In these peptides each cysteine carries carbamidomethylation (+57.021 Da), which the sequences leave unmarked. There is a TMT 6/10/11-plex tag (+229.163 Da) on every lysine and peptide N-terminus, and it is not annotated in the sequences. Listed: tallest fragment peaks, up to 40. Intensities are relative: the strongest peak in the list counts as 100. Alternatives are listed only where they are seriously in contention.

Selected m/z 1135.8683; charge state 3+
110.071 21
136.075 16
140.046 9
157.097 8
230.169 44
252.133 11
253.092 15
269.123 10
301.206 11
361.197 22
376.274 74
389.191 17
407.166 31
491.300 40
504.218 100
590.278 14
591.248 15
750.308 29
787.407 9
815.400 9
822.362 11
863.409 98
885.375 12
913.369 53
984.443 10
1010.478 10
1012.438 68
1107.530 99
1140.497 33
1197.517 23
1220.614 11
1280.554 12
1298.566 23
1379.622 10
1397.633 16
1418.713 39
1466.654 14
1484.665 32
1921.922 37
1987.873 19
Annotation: 376.274 is y1+; 491.300 is y2+; 863.409 is y5+; 1010.478 is y6+; 1107.530 is y7+; 1220.614 is y8+; 1418.713 is y10+; 1921.922 is y15+; 301.206 is b1+; 590.278 is b3+; 750.308 is b4+; 913.369 is b5+; 1012.438 is b6+; 1140.497 is b7+; 1197.517 is b8+; 1298.566 is b9+; 1397.633 is b10+; 1484.665 is b11+; 1987.873 is b16+; 1280.554 is b9-H2O+; 1379.622 is b10-H2O+; 1466.654 is b11-H2O+; 885.375 is a5+; 984.443 is a6+; 252.133 is PPG internal; 253.092 is HD internal; 389.191 is PPGH internal; 407.166 is PGHD internal; 504.218 is PPGHD internal; 110.071 is imm H; 136.075 is imm Y; 230.169 is tag ion
Proposed sequence: ACECYVQGTVSPPGHDPTLPFPCDDK, very strong, 99%
Modified residues: only the fixed ones | Elemental formula: C142[13C]8H227N35[15N]2O47S3 | Monoisotopic mass: 3404.5881 Da | Error: -1.5 ppm | Bonds covered: 17 of 25 | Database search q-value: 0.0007 | Protein: Laminin subunit gamma-1 (NEMVEDRAFT_v1g119462, A7SIF3) | Taxon: Nematostella vectensis | Measured neutral mass: 3404.583 Da

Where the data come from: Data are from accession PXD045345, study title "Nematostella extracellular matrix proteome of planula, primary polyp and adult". The sample is from Nematostella vectensis. Experimental condition: material: decellularized mesoglea (extracellular matrix). Enzymatic digestion was performed using trypsin. The mass spectrometer was Q Exactive.